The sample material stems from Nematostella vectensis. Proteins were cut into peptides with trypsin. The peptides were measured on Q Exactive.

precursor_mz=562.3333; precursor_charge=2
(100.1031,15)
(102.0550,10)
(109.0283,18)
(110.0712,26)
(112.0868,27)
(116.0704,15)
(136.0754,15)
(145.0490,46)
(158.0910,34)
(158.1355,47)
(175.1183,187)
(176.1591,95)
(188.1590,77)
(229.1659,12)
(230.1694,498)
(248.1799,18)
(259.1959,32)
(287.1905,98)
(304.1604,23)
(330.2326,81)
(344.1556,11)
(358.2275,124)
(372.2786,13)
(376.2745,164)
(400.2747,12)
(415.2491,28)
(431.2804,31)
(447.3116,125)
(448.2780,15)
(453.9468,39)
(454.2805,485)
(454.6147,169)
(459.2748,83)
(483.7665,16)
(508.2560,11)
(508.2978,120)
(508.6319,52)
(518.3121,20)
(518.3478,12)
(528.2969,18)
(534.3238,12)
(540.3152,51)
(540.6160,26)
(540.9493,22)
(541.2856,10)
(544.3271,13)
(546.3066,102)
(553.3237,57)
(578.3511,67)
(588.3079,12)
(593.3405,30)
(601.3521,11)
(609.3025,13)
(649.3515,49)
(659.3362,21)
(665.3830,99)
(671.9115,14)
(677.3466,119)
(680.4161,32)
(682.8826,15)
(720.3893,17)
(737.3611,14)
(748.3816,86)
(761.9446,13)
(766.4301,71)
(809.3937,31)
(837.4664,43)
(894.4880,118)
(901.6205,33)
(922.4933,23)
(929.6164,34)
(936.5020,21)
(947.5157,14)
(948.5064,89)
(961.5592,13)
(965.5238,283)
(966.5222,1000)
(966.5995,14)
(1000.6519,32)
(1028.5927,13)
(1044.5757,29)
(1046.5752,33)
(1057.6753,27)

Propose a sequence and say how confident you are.
[TMT6plex]-GATSMAK[TMT6plex] 99%

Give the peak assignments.
230.17,intact tag
376.27,y1
447.31,y2
358.23,b2
677.35,b5
546.31,b4
665.38,y4
287.19,b1
748.38,b6
459.27,b3
330.23,a2
766.43,y5
578.35,y3
553.32,precursor-H2O^2
649.35,a5
837.47,y6
259.20,a1
431.28,a3
659.34,b5-H2O
518.31,a4
528.30,b4-H2O
720.39,a6

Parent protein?
Ran GTPase-activating protein 1 (NEMVEDRAFT_v1g218953, A7SXB3), residues 255 to 261.

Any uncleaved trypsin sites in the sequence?
None.

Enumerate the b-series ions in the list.
b1, b2, b3, b4, b5 and b6.

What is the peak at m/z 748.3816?
The signal at m/z 748.3816 is annotated b6: the first 6 residues (GATSMA), charge 1+.